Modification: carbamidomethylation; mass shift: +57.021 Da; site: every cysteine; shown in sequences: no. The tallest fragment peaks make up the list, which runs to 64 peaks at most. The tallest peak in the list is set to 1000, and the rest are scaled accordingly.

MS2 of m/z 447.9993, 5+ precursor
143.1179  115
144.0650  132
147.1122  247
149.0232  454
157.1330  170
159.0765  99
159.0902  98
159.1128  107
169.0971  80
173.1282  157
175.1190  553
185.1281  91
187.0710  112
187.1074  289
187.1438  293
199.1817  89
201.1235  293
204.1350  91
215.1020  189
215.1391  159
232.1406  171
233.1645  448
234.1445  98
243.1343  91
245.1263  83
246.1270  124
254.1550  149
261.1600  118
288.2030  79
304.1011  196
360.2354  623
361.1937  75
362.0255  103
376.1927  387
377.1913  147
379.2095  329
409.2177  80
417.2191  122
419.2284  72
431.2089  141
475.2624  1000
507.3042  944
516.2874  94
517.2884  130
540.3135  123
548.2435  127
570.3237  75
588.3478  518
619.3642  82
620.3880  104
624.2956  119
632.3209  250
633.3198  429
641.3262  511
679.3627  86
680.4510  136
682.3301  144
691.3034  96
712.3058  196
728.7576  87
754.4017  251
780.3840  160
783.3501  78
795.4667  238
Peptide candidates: {"(+42.01)-TERFDCHHCEDSLFGRK": 0.90}
Mods: acetylation on the N-terminus; Elemental formula: C93H138N30O31S2; Calculated mass: 2234.9586 Da; Error: +0.7 ppm; Species: Bos taurus; Measured neutral mass: 2234.960 Da; Order not shown by the fragments: E2-D5, C6-S12, G15-R16
Fragment assignments: 144.0650 b1, 147.1122 y1, 254.1550 y4 2+, 360.2354 y3, 507.3042 y4, 620.3880 y5, 691.3034 b5

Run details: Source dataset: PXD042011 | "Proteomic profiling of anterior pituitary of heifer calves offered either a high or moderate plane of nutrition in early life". The biological material was derived from Bos taurus. Experimental condition: material: anterior pituitary; time: 21 weeks of age. Digestion of the proteins employed trypsin. Fragment spectra were generated by HCD and measured on Q Exactive HF.